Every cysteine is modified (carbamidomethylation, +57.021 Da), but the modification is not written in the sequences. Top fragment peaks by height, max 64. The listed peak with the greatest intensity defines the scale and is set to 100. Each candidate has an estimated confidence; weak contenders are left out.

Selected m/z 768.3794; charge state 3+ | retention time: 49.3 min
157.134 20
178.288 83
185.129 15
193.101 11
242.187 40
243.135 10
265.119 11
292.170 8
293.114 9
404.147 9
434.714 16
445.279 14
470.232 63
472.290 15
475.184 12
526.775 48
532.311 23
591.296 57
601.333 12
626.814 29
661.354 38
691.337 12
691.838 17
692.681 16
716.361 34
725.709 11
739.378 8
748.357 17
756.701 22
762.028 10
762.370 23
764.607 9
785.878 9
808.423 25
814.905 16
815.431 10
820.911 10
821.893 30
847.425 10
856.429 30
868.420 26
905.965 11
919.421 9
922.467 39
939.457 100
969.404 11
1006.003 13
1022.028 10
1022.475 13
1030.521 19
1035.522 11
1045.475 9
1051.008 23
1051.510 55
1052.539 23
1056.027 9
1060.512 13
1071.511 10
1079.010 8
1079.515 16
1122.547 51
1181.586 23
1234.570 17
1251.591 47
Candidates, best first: {"EYEAVAIGHMTAGGTVDEPISR": "90%"}
Molecular formula: C98H155N27O35S
Precursor mass error: +11.5 ppm
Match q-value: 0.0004
Precursor neutral mass: 2302.116 Da
Order taken from the database: E1-Y2, E3-A4, I7-A12, G13-T15, P19-R22
Peak identities:
157.134 20 none
178.288 83 none
185.129 15 none
193.101 11 none
242.187 40 none
243.135 10 none
265.119 11 a2
292.170 8 none
293.114 9 b2
404.147 9 b3-H2O
434.714 16 none
445.279 14 none
470.232 63 none
472.290 15 y4
475.184 12 b4-H2O
526.775 48 none
532.311 23 none
591.296 57 none
601.333 12 y5
626.814 29 none
661.354 38 none
691.337 12 none
691.838 17 none
692.681 16 none
716.361 34 y6
725.709 11 none
739.378 8 none
748.357 17 none
756.701 22 none
762.028 10 none
762.370 23 precursor-H2O 3+
764.607 9 none
785.878 9 none
808.423 25 none
814.905 16 none
815.431 10 y7
820.911 10 y16 2+
821.893 30 none
847.425 10 y17-H2O 2+
856.429 30 y17 2+
868.420 26 none
905.965 11 y18 2+
919.421 9 none
922.467 39 none
939.457 100 none
969.404 11 none
1006.003 13 y20 2+
1022.028 10 none
1022.475 13 none
1030.521 19 y10
1035.522 11 none
1045.475 9 none
1051.008 23 none
1051.510 55 none
1052.539 23 none
1056.027 9 none
1060.512 13 none
1071.511 10 none
1079.010 8 none
1079.515 16 none
1122.547 51 none
1181.586 23 none
1234.570 17 none
1251.591 47 none

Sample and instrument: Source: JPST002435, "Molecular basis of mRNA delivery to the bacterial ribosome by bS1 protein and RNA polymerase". Taxonomy: Escherichia coli. Recorded for this sample: fraction: peptide SEC fraction 8. The proteins were cleaved with trypsin. Spectra from Orbitrap Fusion Lumos, fragmentation method HCD.